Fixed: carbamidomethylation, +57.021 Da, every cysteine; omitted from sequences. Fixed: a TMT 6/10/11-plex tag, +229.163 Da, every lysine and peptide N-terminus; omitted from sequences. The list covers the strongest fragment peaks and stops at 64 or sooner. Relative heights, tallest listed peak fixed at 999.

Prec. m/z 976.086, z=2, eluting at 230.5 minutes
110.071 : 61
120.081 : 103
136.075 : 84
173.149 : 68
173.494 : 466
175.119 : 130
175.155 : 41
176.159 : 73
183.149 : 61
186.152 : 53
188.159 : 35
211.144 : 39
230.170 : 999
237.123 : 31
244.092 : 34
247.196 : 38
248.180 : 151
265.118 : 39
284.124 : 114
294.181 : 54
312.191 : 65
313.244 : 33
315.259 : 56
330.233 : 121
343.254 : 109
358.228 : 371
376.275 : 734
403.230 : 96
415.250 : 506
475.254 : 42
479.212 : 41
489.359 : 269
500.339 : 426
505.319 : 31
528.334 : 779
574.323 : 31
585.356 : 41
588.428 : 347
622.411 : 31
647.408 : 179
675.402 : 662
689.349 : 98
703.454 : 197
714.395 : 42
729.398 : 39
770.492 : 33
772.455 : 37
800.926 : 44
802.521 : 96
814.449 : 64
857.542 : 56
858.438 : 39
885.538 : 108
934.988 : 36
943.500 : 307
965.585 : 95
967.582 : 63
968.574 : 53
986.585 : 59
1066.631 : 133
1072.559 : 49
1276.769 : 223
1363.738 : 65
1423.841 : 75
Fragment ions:
376.275  y1
489.359  y2
588.428  y3
703.454  y4
802.521  y5
965.585  y6
1066.631  y7
1276.769  y9
1423.841  y10
358.228  b1
415.250  b2
528.334  b3
675.402  b4
772.455  b5
885.538  b6
986.585  b7
1363.738  b10
968.574  b7-18
330.233  a1
500.339  a3
647.408  a4
857.542  a6
183.149  internal-PI-28
211.144  internal-PI
237.123  internal-TY-28
265.118  internal-TY
294.181  internal-PIT-18
312.191  internal-PIT
475.254  internal-PITY
479.212  internal-TYVD
574.323  internal-PITYV
689.349  internal-PITYVD
120.081  imm F
136.075  imm Y
230.170  intact tag
ID: QGIFPITYVDVIK (confident)
Modifications: only the fixed ones
Molecular formula: C88[13C]8H153N17[15N]2O23
Monoisotopic mass: 1950.1596 Da
Backbone bonds with an ion: 12 of 12
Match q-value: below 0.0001
Observed mass: 1950.157 Da
Residues whose order the peaks leave open: none

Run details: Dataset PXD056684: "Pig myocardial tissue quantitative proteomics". The specimen is from Sus scrofa domesticus. Conditions of this sample: strain: Large White; material: myocardial tissue. Enzymatic digestion was performed using trypsin. Mass spectrometer Orbitrap Fusion, fragmentation HCD.